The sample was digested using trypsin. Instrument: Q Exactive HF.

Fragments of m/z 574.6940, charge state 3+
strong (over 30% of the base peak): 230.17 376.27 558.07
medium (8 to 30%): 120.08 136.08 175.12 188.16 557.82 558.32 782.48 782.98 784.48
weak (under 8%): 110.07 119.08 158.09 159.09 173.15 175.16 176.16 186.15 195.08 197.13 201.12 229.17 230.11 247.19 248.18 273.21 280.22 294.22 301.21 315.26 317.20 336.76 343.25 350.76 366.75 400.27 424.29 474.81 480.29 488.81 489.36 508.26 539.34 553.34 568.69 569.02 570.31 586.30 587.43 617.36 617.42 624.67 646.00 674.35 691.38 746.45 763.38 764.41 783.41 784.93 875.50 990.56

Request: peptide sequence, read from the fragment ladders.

The precursor m/z of 574.6940 at charge 3+ translates to a neutral mass of 1721.060 Da.

y series, reading in from the C-terminus, initial value water plus a proton (19.018):
y1 376.27: +357.25 = K(+229.16)
y2 489.36: +113.09 = L/I
y3 617.42: +128.06 = Q
y4 746.45: +129.03 = E
y5 875.50: +129.05 = E
From the last y ion to the intact peptide (MH+): 846.57 = residues not identified by this step

Putting the steps together: [846.57]EEQLK[+229.1629]. This is not a full sequence. Mass does not tell L from I, so L stands for either.

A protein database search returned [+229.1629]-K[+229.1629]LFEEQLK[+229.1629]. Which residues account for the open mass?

Gap 846.57 -> [+229.1629]-K[+229.1629]LF (846.573)
Whole peptide: calculated 1721.070 Da, measured 1721.060.

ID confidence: almost certain, 99%
Peak assignments: 120.08 = immonium F; 230.17 = tag ion; 294.22 = b1²⁺; 350.76 = b2²⁺; 376.27 = y1; 424.29 = b3²⁺; 488.81 = b4²⁺; 489.36 = y2; 553.34 = b5²⁺; 568.69 = precursor-H2O³⁺; 569.02 = precursor-NH3³⁺; 587.43 = b1; 617.36 = b6²⁺; 617.42 = y3; 746.45 = y4; 875.50 = y5